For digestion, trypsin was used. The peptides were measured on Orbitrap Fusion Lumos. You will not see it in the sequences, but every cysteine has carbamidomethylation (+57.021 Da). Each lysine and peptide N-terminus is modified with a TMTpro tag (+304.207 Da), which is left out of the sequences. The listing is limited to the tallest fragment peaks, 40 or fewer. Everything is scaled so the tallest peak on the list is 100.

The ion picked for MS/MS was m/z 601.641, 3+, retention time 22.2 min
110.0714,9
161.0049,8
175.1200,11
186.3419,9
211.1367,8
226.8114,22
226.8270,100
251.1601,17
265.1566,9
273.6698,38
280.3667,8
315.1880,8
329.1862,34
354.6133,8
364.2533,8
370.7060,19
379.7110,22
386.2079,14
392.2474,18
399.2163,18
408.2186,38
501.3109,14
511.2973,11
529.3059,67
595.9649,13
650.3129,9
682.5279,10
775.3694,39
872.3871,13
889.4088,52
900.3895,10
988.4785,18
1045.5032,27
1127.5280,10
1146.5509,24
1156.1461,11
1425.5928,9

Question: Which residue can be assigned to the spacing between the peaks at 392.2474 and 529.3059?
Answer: Gap 137.0585: histidine (H), residue mass 137.0589.

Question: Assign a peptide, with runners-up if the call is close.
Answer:
1. SHQTGVNGENNSVR | almost certain

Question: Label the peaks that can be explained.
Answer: y1 175.1200, y7 775.3694, y8 889.4088, y9 988.4785, y10 1045.5032, y11 1146.5509, b1 392.2474, b2 529.3059, b2^2 265.1566, b3^2 329.1862, b4^2 379.7110, b5^2 408.2186, y8-NH3 872.3871, b2-H2O 511.2973, b4-H2O^2 370.7060, b5-H2O^2 399.2163, a1 364.2533, a2 501.3109, precursor-NH3^3 595.9649, imm H 110.0714

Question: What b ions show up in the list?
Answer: b1, b2, b3, b4 and b5.

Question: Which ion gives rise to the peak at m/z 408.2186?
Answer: m/z: 408.2186 | Ion: b5^2 | Description: the first 5 residues (SHQTG), charge 2+